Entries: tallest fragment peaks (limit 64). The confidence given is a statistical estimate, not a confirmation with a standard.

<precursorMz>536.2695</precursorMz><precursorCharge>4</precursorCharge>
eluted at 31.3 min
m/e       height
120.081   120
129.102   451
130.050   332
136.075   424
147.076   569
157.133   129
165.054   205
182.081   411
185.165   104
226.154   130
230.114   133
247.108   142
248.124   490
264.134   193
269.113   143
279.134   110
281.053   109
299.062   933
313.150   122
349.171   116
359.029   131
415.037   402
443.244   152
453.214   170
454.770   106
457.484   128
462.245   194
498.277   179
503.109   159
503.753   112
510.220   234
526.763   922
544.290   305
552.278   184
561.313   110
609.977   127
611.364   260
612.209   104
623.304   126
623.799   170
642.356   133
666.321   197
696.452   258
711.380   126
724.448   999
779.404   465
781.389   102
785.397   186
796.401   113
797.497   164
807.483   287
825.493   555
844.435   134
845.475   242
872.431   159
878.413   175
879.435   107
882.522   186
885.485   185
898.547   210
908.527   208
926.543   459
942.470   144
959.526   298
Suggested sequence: DSIHVVEVQEKSSGRTAHY, strong, 90%
Calculated monoisotopic mass: 2141.0501 Da; Error: -0.6 ppm; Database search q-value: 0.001; Taxon: Homo sapiens
Fragment matches:
mz,ion
182.081,y1+
878.413,y8+
503.753,y9++
457.484,y16++++
453.214,b4+
552.278,b5+
623.304,y11-H2O++
623.799,y11-NH3++
136.075,imm Y

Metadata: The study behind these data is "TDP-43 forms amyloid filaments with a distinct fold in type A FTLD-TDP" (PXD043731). Sample: Homo sapiens. Digestion was done with chymotrypsin. Precursors were fragmented using HCD; instrument: Orbitrap Eclipse.